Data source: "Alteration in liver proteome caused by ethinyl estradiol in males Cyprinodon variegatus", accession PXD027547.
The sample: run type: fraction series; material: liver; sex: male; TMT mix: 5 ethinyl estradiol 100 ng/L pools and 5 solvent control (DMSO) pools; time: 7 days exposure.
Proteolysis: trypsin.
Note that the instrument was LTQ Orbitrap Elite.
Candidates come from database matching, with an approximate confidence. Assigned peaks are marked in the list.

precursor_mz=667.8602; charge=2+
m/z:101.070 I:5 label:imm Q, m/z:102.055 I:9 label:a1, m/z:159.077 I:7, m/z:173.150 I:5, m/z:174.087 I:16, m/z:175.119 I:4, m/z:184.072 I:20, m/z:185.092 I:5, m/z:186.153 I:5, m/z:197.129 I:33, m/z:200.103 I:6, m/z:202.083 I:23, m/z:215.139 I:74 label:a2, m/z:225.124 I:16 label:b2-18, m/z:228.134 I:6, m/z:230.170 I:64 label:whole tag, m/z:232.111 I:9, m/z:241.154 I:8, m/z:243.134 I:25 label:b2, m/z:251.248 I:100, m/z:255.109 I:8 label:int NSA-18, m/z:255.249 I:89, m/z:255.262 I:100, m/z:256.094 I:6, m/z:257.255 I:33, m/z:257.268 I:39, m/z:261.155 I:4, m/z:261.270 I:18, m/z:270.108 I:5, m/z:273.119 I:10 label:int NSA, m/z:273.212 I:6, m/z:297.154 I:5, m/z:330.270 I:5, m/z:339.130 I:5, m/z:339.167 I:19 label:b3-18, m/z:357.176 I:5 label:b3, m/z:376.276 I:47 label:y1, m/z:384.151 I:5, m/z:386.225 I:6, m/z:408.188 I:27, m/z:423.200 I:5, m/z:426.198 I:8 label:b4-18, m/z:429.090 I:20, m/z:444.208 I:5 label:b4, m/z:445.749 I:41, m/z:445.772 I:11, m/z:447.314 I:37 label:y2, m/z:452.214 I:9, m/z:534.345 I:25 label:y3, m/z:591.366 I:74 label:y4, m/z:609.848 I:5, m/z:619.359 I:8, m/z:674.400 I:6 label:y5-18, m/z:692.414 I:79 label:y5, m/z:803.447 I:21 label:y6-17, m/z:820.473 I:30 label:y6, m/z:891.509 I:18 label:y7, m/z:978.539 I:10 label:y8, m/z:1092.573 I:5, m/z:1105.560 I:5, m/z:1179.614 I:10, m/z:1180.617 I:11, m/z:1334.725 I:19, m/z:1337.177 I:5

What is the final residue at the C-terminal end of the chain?
K = lysine.

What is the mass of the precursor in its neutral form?
1333.706 Da [(m/z − 1.00728) × 2].

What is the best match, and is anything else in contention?
ELNSAQTGSAK[+229.1629]
Est. probability: 0.99

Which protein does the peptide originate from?
E1 ubiquitin-activating enzyme (A0A3Q2E156), residues 364 to 374; number of other genes with the same peptide: 1.

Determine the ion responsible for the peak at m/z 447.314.
The ion y2 accounts for m/z 447.314: the last 2 residues (AK), charge 1+.